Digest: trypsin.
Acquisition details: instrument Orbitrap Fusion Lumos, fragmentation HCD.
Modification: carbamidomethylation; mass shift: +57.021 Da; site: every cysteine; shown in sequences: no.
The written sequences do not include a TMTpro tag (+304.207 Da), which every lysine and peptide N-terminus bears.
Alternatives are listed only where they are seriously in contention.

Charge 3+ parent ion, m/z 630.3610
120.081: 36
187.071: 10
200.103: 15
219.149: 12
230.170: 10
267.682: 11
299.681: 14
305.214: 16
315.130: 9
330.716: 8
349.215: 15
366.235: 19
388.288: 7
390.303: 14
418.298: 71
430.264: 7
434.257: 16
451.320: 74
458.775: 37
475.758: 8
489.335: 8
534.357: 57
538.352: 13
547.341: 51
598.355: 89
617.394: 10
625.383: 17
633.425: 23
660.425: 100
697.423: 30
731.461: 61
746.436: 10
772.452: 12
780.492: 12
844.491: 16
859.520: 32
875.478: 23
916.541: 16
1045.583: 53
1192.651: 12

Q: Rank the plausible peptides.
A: ELIAQGEFVM[Oxidation]K
Reliability: almost certain, 99%

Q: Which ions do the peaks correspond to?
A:
120.081	Imm-F
187.071	int(GE)
200.103	int(AQ)
267.682	y2-CH4SO++
299.681	y2++
305.214	whole tag
315.130	int(QGE)
349.215	y3++
434.257	b1
451.320	y1
534.357	y2-CH4SO
547.341	b2
598.355	y2
633.425	y3-CH4SO
660.425	b3
697.423	y3
731.461	b4
780.492	y4-CH4SO
844.491	y4
859.520	b5
916.541	b6
1045.583	b7
1192.651	b8

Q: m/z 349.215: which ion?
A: At m/z 349.215 the ion is y3++, which denotes the last 3 residues (VMK), charge 2+.